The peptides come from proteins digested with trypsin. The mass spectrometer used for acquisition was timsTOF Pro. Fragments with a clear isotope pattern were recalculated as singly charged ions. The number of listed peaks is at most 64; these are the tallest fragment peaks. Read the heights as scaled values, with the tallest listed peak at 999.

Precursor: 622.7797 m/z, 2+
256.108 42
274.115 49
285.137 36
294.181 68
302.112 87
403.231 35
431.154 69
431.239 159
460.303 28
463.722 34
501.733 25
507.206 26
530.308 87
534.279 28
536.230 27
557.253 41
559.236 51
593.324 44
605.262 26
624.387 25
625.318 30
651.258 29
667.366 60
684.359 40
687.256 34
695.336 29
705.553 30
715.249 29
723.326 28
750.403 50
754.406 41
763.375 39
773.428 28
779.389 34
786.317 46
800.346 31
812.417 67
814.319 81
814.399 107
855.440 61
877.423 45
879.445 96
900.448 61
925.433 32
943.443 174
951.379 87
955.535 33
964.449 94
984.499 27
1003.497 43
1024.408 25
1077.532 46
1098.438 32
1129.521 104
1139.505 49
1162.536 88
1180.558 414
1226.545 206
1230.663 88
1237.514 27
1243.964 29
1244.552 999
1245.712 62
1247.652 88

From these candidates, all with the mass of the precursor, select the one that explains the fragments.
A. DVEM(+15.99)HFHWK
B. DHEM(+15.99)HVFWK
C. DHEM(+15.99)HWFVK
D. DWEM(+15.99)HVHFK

Pick D, DWEM(+15.99)HVHFK. Matching b and y ions: 2 for A, 2 for B, 2 for C and 13 for D.

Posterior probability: 0.99
Ion assignments:
1244.552: parent
943.443: y7
431.239: y3
814.399: y6
1129.521: y8
879.445: y7-CH4SO
951.379: b7
302.112: b2
530.308: y4
814.319: b6
431.154: b3
294.181: y2
667.366: y5
750.403: y6-CH4SO
274.115: a2
786.317: a6
687.256: a5
925.433: y7-H2O
1098.438: b8
715.249: b5